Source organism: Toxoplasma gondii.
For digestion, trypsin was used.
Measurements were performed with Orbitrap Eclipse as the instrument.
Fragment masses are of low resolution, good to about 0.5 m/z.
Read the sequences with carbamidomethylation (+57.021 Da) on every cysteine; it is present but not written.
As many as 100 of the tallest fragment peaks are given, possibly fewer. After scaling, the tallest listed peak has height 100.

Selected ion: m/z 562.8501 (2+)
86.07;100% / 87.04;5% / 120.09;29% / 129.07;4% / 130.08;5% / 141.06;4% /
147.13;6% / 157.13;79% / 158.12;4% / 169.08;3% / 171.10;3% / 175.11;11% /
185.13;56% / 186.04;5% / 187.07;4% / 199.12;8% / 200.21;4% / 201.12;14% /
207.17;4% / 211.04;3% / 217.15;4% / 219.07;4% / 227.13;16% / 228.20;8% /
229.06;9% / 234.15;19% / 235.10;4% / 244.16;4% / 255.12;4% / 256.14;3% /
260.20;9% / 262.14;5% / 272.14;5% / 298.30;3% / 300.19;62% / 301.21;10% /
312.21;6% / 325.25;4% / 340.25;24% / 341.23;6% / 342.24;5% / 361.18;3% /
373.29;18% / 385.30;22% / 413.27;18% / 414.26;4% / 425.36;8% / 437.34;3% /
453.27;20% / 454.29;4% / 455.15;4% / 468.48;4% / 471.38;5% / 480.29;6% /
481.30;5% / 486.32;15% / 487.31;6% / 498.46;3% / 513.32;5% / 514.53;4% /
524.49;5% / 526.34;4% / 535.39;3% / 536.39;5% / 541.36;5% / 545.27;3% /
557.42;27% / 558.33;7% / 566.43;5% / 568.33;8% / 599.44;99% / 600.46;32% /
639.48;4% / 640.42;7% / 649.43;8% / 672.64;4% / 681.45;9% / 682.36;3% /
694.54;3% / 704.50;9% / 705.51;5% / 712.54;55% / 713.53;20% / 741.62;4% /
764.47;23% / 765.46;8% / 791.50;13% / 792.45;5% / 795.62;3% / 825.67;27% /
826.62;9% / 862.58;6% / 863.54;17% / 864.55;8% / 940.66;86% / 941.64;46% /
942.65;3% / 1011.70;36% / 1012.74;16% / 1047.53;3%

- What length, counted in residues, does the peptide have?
  Its length is 10 residues.

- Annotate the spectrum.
  147.13 -> y1 +K, 260.20 -> y2 +L, 373.29 -> y3 +I, 599.44 -> y5 +PE, 712.54 -> y6 +L, 825.67 -> y7 +I, 940.66 -> y8 +D, 1011.70 -> y9 +A, 185.13 -> b2 +LA, 300.19 -> b3 +D, 413.27 -> b4 +I, 526.34 -> b5 +L, 694.54 -> y6-H2O, 157.13 -> a2, 272.14 -> a3, 385.30 -> a4, 414.26 -> b4 M+1, 600.46 -> y5 M+1, 713.53 -> y6 M+1, 826.62 -> y7 M+1, 941.64 -> y8 M+1, 1012.74 -> y9 M+1

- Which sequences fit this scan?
  * LADILPEILK, probability 99%

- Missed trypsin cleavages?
  Missed cleavages: none.

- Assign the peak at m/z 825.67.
  The peak at m/z 825.67 is assigned to y7, which represents the last 7 residues (ILPEILK), charge 1+.

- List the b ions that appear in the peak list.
  b2, b3, b4 and b5.

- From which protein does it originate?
  GYF domain-containing protein (TGME49_311880, A0A125YI95), residues 141 to 150.